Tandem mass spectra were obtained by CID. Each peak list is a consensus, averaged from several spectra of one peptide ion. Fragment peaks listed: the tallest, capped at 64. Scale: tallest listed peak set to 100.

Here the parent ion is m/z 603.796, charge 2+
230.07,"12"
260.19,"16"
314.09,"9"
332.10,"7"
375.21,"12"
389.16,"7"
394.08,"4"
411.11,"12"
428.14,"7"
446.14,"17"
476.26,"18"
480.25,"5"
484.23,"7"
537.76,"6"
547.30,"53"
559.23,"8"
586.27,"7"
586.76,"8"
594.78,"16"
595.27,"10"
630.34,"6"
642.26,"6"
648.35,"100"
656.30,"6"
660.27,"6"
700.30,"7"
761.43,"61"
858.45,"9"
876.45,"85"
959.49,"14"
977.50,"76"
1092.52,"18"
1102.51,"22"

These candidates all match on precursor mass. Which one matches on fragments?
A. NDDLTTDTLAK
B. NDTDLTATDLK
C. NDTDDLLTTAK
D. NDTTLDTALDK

(B)

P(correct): 0.99
Fragment assignments:
260.19 y2+
375.21 y3+
476.26 y4+
547.30 y5+
648.35 y6+
761.43 y7+
876.45 y8+
977.50 y9+
1092.52 y10+
230.07 b2+
446.14 b4+
559.23 b5+
660.27 b6+
630.34 y6-H2O+
858.45 y8-H2O+
959.49 y9-H2O+
480.25 y9-H2O++
537.76 y10-H2O++
314.09 b3-NH3+
428.14 b4-H2O+
642.26 b6-H2O+
594.78 prec-H2O++
595.27 prec-NH3++
332.10 int DTD
389.16 int TATD